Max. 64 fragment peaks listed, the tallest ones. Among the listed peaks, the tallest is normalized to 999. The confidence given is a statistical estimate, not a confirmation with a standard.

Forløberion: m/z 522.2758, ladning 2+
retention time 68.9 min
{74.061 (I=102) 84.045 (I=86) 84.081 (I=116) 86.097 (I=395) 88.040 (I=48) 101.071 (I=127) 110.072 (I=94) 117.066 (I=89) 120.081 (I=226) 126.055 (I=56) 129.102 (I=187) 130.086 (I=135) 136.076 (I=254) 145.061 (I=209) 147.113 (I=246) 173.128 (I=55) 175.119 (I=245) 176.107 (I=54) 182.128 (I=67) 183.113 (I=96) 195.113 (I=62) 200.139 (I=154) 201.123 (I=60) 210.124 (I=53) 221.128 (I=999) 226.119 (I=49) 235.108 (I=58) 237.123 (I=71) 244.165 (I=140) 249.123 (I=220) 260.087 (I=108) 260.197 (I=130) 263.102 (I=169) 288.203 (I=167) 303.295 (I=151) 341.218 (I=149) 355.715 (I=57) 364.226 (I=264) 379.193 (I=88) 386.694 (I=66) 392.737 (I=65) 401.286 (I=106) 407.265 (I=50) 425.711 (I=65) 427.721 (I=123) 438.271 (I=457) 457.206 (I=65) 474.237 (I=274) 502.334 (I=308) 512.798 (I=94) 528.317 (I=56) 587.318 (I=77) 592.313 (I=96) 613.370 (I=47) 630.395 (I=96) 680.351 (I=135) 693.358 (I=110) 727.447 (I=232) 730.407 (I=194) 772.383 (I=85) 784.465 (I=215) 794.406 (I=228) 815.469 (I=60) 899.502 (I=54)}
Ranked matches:
1) SGDGPQTLLR: secure, 99%
Chemical formula: C43H74N14O16; Calculated monoisotopic mass: 1042.5407 Da; Error: -3.5 ppm; Source protein: Histone-lysine N-methyltransferase SETD5 (Setd5, Q5XJV7); Position in protein: 962-971; Species: Mus musculus; Residues whose order the peaks leave open: S1-G2
Peak identities: {"74.061": "imm. T", "84.045": "imm. Q-17", "86.097": "imm. L/I", "88.040": "imm. D", "101.071": "imm. Q", "117.066": "a2", "145.061": "b2", "175.119": "y1", "260.087": "b3", "288.203": "y2", "355.715": "y6-17^2", "364.226": "y6^2", "392.737": "y7^2", "401.286": "y3", "502.334": "y4", "613.370": "y5-17", "630.395": "y5", "727.447": "y6", "784.465": "y7", "899.502": "y8"}

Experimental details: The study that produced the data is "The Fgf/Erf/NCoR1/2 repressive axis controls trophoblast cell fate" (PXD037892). This one is from Mus musculus. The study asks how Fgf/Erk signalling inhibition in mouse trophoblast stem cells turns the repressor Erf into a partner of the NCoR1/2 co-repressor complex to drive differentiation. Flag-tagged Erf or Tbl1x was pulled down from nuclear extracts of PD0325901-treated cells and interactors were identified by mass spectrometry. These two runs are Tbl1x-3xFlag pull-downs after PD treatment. The sample: strain: TSGFP trophoblast stem cell line; material: trophoblast stem cells; genotype: Tbl1x-3xFlag overexpression; treatment: PD0325901; dose: 3 µM; extract: anti-FLAG co-immunoprecipitation of nuclear extract, on-bead digest; method: Q Exactive HF. Proteins were digested with trypsin. Fragmentation mode: HCD.